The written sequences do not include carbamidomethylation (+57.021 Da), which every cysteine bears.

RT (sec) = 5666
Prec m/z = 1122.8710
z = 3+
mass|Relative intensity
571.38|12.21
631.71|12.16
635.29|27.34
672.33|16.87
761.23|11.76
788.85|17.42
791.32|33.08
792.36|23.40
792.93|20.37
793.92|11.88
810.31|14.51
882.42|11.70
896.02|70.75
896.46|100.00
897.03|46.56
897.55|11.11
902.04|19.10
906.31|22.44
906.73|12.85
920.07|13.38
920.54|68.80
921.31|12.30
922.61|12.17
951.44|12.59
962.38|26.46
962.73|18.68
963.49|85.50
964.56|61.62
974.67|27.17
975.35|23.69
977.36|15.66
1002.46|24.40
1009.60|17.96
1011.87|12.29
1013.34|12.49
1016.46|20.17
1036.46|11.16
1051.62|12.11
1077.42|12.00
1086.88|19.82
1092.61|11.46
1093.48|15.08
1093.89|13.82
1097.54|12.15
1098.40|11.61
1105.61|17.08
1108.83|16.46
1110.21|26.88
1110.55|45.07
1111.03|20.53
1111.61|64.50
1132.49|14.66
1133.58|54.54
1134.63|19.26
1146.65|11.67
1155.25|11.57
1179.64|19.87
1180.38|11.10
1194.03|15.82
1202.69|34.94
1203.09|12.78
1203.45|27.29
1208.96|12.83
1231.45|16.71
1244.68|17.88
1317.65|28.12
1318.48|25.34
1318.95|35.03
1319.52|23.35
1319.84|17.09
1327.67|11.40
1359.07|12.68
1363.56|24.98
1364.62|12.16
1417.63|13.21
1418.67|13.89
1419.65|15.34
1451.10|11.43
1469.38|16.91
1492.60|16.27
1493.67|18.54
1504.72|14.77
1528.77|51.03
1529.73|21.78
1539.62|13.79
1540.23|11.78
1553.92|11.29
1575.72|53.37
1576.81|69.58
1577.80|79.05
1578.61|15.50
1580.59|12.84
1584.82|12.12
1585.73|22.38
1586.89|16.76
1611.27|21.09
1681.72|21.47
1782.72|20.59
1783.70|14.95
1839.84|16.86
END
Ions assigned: y7 at 635.29, y9 +GV at 791.32, y10 +N[Deamidated] at 906.31, y11 +G at 963.49, y13 +GI at 1133.58, y15 +GQ at 1318.95, y17 +PL at 1528.77, y18 +G at 1585.73, y22++ at 1002.46, y33++ at 1584.82, b9 at 1009.60, b10 +T at 1110.55, b13 +PGV at 1363.56, b14 +E at 1492.60, b18++ at 920.07, b24++ at 1202.69, b25++ +G at 1231.45, b32++ at 1539.62, b33++ +A at 1575.72, y26++ or a11 at 1179.64, y11 iso1 at 964.56, y13 iso1 at 1134.63, b13 iso1 at 1364.62, b14 iso1 at 1493.67, y17 iso1 at 1529.73, y18 iso1 at 1586.89
Candidates:
- TPGHPEFGWTPGVESTTGPLGQGIGN[Deamidated]GVGM[Oxidation]AAAAK (75%)
- anything else (25%)

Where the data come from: The sample originates from Prymnesium parvum. The sample: strain: 12B1; material: lyophilized cell pellet; extract: tryptic peptides (urea/SDS lysate). Proteins were proteolysed with trypsin. How were the spectra acquired? On Orbitrap Fusion, using CID. Fragment tolerance: 0.5 m/z.